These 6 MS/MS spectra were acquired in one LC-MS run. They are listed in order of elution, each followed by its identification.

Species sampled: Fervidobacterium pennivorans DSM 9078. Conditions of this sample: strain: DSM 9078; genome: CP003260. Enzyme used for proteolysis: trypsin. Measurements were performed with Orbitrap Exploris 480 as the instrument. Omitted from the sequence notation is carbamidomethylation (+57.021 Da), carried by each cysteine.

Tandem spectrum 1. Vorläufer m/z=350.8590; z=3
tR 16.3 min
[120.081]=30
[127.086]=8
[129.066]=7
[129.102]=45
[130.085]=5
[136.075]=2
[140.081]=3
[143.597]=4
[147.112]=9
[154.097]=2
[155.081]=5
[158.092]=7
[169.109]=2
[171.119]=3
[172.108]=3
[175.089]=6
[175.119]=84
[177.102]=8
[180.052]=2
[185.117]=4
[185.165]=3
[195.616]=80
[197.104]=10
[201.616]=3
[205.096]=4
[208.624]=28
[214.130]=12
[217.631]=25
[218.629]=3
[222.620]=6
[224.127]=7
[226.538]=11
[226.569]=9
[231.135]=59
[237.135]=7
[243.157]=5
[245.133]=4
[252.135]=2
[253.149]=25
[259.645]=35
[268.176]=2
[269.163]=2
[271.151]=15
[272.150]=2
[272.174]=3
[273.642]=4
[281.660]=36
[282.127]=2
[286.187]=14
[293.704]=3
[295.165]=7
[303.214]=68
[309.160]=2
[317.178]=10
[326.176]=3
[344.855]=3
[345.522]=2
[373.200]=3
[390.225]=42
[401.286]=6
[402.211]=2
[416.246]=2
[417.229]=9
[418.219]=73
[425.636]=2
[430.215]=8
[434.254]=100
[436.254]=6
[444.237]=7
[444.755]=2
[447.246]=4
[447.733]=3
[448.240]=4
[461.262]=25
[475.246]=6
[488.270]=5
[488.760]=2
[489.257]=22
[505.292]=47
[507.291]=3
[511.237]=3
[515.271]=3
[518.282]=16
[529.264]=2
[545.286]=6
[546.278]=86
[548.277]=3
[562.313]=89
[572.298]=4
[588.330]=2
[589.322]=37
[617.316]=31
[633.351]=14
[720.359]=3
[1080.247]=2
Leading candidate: GRGFAGAMKR
ID confidence: 0.99
Also possible: -
Mass error: -0.1 ppm; Share of listed intensity explained: 69%
Peaks accounted for: 120.08 [imm(F)], 129.07 [internal-AG], 143.60 [y2-17(2+)], 158.09 [y1-17], 175.12 [y1], 177.10 [internal-GF-28], 197.10 [b2-17], 205.10 [internal-GF], 214.13 [b2], 217.63 [y3(2+)], 243.16 [a3], 245.13 [b5(2+)], 253.15 [y4(2+)], 271.15 [b3], 273.64 [b6(2+)], 281.66 [y5(2+)], 286.19 [y2-17], 303.21 [y2], 309.16 [b7(2+)], 317.18 [y6(2+)], 344.86 [precursor-18(3+)], 390.23 [a4], 416.25 [y3-18], 417.23 [y3-17], 418.22 [b4], 430.22 [b9-17(2+)], 434.25 [y3], 461.26 [a5], 488.27 [y4-17], 488.76 [y9-17(2+)], 489.26 [b5], 505.29 [y4], 518.28 [a6], 545.29 [y5-17], 546.28 [b6], 562.31 [y5], 589.32 [a7], 617.32 [b7], 633.35 [y6]

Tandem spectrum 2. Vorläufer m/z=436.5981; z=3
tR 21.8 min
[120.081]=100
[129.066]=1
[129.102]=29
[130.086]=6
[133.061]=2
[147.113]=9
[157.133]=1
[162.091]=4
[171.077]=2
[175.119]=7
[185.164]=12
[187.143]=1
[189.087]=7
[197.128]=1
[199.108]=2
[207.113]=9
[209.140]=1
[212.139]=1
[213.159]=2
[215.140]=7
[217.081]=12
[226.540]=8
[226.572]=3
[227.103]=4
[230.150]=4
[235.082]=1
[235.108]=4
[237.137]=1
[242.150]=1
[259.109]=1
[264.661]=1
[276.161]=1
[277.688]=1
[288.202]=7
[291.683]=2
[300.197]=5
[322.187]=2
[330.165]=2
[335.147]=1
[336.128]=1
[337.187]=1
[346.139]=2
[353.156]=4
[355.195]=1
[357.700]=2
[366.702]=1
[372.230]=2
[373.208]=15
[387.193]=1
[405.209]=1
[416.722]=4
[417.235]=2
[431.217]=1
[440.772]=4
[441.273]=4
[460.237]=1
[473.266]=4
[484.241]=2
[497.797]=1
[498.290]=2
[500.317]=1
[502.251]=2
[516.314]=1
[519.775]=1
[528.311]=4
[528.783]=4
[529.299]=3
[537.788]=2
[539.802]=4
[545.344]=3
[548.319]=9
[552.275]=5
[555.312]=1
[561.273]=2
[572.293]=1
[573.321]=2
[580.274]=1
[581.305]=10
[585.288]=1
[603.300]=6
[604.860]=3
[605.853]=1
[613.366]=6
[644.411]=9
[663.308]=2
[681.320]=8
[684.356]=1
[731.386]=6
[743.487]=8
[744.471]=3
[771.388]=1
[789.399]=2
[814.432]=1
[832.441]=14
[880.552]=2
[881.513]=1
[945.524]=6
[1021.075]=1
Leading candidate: VITNHVVKEIR
ID confidence: 0.99
Also possible: -
Mass error: +0.3 ppm; Share of listed intensity explained: 17%
Peaks accounted for: 175.12 [y1], 185.16 [a2], 213.16 [b2], 264.66 [y4-17(2+)], 288.20 [y2], 440.77 [y7(2+)], 441.27 [y7(2+)+i], 497.80 [y8(2+)], 528.31 [y4-17], 539.80 [y9-17(2+)], 545.34 [y4], 548.32 [y9(2+)], 604.86 [y10(2+)], 644.41 [y5], 743.49 [y6], 880.55 [y7]

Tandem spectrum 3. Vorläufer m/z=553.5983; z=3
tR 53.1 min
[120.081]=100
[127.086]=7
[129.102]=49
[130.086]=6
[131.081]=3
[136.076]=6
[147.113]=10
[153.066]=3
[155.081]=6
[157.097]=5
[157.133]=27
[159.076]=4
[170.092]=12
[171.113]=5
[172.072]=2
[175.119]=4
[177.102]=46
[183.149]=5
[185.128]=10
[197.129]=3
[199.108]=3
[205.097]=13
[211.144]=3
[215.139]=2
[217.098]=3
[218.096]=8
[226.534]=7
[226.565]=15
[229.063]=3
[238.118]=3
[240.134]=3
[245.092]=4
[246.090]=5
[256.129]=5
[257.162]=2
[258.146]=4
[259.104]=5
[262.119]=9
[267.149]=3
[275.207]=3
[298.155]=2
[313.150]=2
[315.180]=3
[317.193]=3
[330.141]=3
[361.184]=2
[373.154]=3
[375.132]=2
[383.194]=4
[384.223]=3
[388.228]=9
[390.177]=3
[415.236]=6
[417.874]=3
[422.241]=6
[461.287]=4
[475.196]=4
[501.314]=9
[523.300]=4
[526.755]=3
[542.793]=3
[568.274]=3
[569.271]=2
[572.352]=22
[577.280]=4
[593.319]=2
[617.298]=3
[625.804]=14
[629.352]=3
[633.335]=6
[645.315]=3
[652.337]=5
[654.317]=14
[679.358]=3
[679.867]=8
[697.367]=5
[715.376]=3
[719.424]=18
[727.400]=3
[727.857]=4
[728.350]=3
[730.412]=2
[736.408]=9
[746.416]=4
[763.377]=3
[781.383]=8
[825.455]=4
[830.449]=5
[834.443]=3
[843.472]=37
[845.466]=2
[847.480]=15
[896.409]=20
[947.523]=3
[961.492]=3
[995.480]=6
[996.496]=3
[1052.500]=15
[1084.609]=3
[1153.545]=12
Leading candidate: GFFGPTGVDEEYRGK
ID confidence: 0.99
Also possible: -
Mass error: -0.3 ppm; Share of listed intensity explained: 47%
Peaks accounted for: 120.08 [imm(F)], 129.10 [y1-18], 130.09 [y1-17], 136.08 [imm(Y)], 147.11 [y1], 177.10 [a2], 205.10 [b2], 238.12 [internal-GPT-18], 240.13 [internal-TGV-18], 256.13 [internal-GPT], 258.15 [internal-TGV], 313.15 [internal-GPTG], 523.30 [y4], 526.76 [y9(2+)], 568.27 [y10-18(2+)], 577.28 [y10(2+)], 625.80 [y11(2+)], 645.32 [y12-18(2+)], 652.34 [y5], 654.32 [y12(2+)], 727.86 [y13(2+)], 763.38 [b8], 781.38 [y6], 896.41 [y7], 995.48 [y8], 1052.50 [y9], 1153.55 [y10]

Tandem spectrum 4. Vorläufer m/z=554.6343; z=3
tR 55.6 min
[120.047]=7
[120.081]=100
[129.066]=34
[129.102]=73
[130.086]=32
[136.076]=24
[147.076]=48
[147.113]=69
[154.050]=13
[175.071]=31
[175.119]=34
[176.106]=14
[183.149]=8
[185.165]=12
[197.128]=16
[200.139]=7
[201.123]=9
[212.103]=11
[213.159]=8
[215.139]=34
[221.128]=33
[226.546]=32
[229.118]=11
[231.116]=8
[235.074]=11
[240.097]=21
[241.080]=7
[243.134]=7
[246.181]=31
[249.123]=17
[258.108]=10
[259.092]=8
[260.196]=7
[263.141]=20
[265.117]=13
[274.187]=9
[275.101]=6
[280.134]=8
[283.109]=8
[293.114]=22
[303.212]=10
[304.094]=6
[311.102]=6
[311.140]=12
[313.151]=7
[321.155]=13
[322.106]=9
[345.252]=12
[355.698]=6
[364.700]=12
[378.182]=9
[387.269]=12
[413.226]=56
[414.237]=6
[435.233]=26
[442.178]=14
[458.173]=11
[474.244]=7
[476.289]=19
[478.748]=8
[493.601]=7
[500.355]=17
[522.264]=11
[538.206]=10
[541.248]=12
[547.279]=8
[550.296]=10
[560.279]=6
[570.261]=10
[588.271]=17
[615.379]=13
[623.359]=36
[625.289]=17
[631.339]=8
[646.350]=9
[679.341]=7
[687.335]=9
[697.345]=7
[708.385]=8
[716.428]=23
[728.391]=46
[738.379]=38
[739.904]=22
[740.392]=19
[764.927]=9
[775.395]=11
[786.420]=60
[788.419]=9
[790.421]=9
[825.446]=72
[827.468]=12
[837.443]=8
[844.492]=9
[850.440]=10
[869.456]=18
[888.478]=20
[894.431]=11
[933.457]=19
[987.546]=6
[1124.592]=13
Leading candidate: FAKYDIVPPNIQEK
ID confidence: 0.90
Also possible: -
Mass error: -0.8 ppm; Share of listed intensity explained: 33%
Peaks accounted for: 120.08 [imm(F)], 129.10 [y1-18], 130.09 [y1-17], 136.08 [imm(Y)], 147.11 [y1], 313.15 [b5(2+)], 355.70 [y6-18(2+)], 364.70 [y6(2+)], 413.23 [y7(2+)], 550.30 [internal-PPNIQ], 625.29 [b5], 631.34 [y5], 679.34 [internal-PPNIQE], 728.39 [y6], 738.38 [b6], 825.45 [y7], 837.44 [b7]
Likely interfering peptide: EQVEEEAQTDLIVR, 3+, precursor 553.61. Ions: 175.12 [y1], 258.11 [b2], 274.19 [y2], 387.27 [y3], 500.36 [y4], 615.38 [y5], 716.43 [y6]

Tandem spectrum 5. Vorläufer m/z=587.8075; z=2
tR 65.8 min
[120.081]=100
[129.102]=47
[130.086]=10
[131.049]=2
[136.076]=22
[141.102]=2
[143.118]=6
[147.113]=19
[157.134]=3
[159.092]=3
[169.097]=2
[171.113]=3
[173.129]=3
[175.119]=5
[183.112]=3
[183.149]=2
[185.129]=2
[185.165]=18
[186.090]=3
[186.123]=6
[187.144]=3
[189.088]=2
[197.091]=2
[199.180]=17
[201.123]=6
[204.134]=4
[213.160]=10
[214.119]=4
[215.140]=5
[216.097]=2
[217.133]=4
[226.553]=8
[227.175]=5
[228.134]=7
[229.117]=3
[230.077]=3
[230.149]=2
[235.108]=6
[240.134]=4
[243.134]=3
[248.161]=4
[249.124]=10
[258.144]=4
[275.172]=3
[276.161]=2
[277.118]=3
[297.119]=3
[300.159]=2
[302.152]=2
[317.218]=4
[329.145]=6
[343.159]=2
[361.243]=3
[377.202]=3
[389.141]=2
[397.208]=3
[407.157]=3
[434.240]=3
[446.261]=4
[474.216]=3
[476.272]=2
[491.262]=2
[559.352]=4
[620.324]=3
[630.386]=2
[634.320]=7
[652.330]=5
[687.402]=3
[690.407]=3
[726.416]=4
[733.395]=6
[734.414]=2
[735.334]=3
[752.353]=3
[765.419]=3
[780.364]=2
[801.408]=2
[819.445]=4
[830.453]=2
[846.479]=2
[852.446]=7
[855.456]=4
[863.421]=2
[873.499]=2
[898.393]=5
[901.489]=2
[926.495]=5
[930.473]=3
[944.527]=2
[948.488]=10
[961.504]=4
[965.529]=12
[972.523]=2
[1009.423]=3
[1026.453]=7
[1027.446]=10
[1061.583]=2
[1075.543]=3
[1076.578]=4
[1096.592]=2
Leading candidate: VNDLVAEWTK
ID confidence: 0.90
Also possible: -
Mass error: -2.2 ppm; Share of listed intensity explained: 22%
Peaks accounted for: 129.10 [y1-18], 130.09 [y1-17], 147.11 [y1], 159.09 [imm(W)], 186.12 [a2], 197.09 [b2-17], 214.12 [b2], 230.15 [y2-18], 248.16 [y2], 329.15 [b3], 434.24 [y3], 634.32 [y5], 733.40 [y6], 846.48 [y7], 961.50 [y8], 1075.54 [y9]

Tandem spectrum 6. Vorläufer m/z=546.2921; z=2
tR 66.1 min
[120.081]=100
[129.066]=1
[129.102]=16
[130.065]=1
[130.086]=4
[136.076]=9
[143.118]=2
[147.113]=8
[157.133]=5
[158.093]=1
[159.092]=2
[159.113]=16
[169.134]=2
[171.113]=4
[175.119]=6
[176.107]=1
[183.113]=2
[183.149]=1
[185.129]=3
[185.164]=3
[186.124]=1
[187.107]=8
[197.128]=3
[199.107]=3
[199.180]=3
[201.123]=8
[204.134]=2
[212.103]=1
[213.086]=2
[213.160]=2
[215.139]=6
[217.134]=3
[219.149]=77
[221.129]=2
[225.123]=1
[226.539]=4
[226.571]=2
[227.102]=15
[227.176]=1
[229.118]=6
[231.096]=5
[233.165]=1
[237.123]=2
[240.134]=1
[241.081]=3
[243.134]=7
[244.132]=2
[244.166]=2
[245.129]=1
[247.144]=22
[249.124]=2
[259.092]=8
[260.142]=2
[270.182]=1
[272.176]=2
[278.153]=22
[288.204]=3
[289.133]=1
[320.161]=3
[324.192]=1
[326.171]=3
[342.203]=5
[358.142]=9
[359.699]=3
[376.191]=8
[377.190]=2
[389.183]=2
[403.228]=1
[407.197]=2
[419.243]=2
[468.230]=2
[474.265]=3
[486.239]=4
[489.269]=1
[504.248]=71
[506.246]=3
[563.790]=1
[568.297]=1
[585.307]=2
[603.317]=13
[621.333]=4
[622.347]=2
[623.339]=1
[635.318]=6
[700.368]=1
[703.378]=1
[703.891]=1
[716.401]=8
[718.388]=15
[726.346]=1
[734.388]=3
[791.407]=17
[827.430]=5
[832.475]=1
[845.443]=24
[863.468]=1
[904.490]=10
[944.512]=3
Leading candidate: FVEIVPEMK
ID confidence: 0.99
Also possible: -
Mass error: -3.3 ppm; Share of listed intensity explained: 70%
Peaks accounted for: 120.08 [imm(F)], 129.10 [y1-18], 130.09 [y1-17], 147.11 [y1], 169.13 [internal-VP-28], 185.16 [internal-IV-28], 197.13 [internal-VP], 199.11 [internal-PE-28], 201.12 [internal-VE-28], 213.16 [internal-IV], 215.14 [internal-EI-28], 219.15 [a2], 225.12 [internal-EI-18], 227.10 [internal-PE], 229.12 [internal-VE], 243.13 [internal-EI], 247.14 [b2], 260.14 [y2-18], 278.15 [y2], 324.19 [internal-VEI-18], 326.17 [internal-VPE], 342.20 [internal-VEI], 358.14 [internal-PEM], 376.19 [b3], 389.18 [y3-18], 407.20 [y3], 486.24 [y4-18], 489.27 [b4], 504.25 [y4], 585.31 [y5-18], 603.32 [y5], 716.40 [y6], 827.43 [y7-18], 845.44 [y7], 944.51 [y8]